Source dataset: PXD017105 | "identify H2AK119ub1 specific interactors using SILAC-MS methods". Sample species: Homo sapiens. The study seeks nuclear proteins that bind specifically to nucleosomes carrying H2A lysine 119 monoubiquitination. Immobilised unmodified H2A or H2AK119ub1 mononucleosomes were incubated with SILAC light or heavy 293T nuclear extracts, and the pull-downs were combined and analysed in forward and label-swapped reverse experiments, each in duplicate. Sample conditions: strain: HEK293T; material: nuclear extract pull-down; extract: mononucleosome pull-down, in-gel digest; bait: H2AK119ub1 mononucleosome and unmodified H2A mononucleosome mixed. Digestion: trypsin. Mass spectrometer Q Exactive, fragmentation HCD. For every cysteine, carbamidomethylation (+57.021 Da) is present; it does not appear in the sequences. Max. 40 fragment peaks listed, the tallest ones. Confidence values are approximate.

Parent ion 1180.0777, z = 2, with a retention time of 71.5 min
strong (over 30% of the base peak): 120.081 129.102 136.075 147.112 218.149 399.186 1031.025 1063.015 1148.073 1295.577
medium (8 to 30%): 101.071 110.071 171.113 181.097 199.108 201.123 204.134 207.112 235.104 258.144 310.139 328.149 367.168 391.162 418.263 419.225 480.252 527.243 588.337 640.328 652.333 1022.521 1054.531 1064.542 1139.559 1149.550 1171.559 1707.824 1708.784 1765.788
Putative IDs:
- YAPTEAQLNAVDALIDSM[Oxidation]SLAK with a sodium ion in place of a proton (+21.982 Da) (unlocalised) [40%]
Fragment annotation: {"147.112": "y(1)", "218.149": "y(2)", "418.263": "y(4)", "652.333": "y(6)", "1064.542": "y(10)", "1063.015": "y(20)^2", "235.104": "b(2)", "1295.577": "b(12)", "1707.824": "b(16)", "129.102": "y(1)-H2O", "201.123": "y(2)-NH3", "1031.025": "y(20)-CH4SO^2", "1054.531": "y(20)-NH3^2", "207.112": "a(2)", "1148.073": "p-CH4SO^2", "1171.559": "p-NH3^2", "310.139": "int(PTE-H2O)", "328.149": "int(PTE)", "399.186": "int(APTE)", "527.243": "int(PTEAQ)", "640.328": "int(PTEAQL)", "101.071": "Q immonium", "136.075": "Y immonium"}